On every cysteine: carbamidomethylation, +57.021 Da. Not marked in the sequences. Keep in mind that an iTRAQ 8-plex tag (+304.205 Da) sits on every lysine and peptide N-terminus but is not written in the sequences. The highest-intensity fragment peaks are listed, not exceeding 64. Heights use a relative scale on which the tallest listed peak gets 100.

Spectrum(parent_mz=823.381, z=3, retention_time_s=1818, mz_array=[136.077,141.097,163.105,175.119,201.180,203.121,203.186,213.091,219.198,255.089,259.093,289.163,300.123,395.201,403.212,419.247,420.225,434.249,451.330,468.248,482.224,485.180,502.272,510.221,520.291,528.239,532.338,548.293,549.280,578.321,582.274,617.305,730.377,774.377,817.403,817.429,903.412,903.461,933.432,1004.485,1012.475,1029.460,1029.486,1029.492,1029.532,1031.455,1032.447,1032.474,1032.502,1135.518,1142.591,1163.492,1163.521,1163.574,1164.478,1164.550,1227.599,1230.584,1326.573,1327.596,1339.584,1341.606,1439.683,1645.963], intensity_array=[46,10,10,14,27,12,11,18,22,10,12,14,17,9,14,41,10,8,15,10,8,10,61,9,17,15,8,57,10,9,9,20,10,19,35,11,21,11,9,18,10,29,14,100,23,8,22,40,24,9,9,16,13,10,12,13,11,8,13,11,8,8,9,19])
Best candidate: NEPEEEMYLPDSIDVGGGGR
How sure: 99%
PTMs: only the fixed ones | Elemental formula: C97[13C]7H162N27[15N]O39S | Matched intensity: 44% | Protein match: Ras-related protein Rab7 (Ahy_A09g046494, A0A444XCD2) | Protein's organism: Arachis hypogaea
Peaks accounted for: immonium Y (136.08) | y(1) (175.12) | EE internal (259.09) | y(3) (289.16) | y(5) (403.21) | y(6) (502.27) | b(2) (548.29) | y(7) (617.31) | y(8) (730.38) | y(9) (817.43) | y(17)-H2O++ (903.41) | a(6) (1004.49) | y(11)-NH3 (1012.48) | y(11) (1029.49) | b(6) (1032.47) | a(7) (1135.52) | y(12) (1142.59) | b(7) (1163.52) | b(8) (1326.57) | b(9) (1439.68)

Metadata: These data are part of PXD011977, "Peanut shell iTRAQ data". Sample organism: Arachis hypogaea. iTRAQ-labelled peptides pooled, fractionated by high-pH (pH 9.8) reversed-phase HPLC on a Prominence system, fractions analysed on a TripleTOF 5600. The sample: run type: fraction series; material: shell; extract: high-pH reversed-phase peptide fraction; itraq channels: mixed treatment conditions. The peptides result from digestion with trypsin. Instrument = TripleTOF 5600.